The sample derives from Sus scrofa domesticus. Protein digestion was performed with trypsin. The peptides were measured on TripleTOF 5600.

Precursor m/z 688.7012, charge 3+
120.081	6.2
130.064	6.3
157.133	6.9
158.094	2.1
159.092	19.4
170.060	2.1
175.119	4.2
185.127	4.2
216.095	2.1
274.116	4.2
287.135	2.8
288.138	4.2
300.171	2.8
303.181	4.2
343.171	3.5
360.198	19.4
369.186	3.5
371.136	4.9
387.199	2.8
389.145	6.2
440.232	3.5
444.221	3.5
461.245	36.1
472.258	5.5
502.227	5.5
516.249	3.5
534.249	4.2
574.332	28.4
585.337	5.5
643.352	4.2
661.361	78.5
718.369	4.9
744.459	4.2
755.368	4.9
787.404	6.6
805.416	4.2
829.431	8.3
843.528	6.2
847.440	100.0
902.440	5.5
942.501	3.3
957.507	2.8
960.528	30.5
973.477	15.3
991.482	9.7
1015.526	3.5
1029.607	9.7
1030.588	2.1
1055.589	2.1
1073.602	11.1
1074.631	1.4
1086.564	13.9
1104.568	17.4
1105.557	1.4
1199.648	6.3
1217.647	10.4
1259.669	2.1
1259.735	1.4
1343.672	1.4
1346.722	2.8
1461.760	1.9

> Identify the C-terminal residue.
It is arginine (R).

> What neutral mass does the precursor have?
It is 2063.082 Da, since (m/z − 1.00728) × 3 gives that value.

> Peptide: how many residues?
19 residues.

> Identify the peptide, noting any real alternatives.
ALFGTIDSWLIWSLTGGAR (confident)

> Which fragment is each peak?
847.440  y8
661.361  y7
461.245  y5
960.528  y9
574.332  y6
159.092  immonium W
360.198  y4
1104.568  b10
973.477  b9-H2O
1086.564  b10-H2O
1073.602  y10
1217.647  b11
991.482  b9
829.431  y8-H2O
157.133  a2
787.404  b8-H2O
1199.648  b11-H2O
120.081  immonium F
389.145  int DSW
472.258  b5-H2O
502.227  int IDSW
585.337  b6-H2O
371.136  int DSW-H2O
718.369  b7
175.119  y1
185.127  b2
274.116  int SW
303.181  y3
643.352  y7-H2O
805.416  b8
343.171  y4-NH3
444.221  y5-NH3
942.501  y9-H2O
387.199  int SWL
287.135  int TGGA
300.171  int WL
1346.722  y12
158.094  y1-NH3
216.095  int TGG
1055.589  y10-H2O
1259.669  y11
1461.760  y13